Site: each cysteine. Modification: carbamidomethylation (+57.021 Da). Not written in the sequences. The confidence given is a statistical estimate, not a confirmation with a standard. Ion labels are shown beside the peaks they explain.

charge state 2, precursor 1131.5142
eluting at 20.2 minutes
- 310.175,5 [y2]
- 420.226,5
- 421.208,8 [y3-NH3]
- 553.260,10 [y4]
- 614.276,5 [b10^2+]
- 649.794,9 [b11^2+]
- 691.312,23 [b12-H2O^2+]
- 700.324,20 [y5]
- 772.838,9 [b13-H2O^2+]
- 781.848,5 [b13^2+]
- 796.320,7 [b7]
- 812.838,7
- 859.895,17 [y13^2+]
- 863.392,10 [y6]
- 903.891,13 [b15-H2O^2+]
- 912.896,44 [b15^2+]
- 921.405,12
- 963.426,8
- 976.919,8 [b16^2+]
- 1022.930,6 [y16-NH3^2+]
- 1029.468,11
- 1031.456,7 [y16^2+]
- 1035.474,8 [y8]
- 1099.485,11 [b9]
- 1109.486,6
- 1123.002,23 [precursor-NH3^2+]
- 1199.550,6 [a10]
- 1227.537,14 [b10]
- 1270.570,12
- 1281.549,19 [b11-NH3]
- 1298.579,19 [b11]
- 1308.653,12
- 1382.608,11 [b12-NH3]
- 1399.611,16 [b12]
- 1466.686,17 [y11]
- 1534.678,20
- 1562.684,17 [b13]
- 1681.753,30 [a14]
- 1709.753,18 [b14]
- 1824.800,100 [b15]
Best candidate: TVNNDHDRFQATYFDQYK 0.99
Modified residues: none
Formula: C100H140N28O33
Theoretical neutral mass: 2261.0138 Da
Precursor error: +0.0 ppm
Matched intensity: 85%
Bond coverage: 11 of 17
Precursor neutral mass: 2261.014 Da

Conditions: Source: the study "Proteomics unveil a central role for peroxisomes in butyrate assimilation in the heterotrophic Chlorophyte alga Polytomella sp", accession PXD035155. This sample is of Polytomella sp. SAG 198.80 origin. Total cell proteins stacked in 12% SDS-PAGE, in-gel trypsin digestion; nanoLC-MS/MS on Ultimate 3000 RSLCnano with C18 column (80 min gradient) and Q Exactive HF; label-free MS1 quantification. Sample conditions: strain: SAG 198.80; material: cells; medium: HBP medium with butyrate (1 gC/L); time: exponential growth phase. Protease used: trypsin. Measured on Q Exactive HF.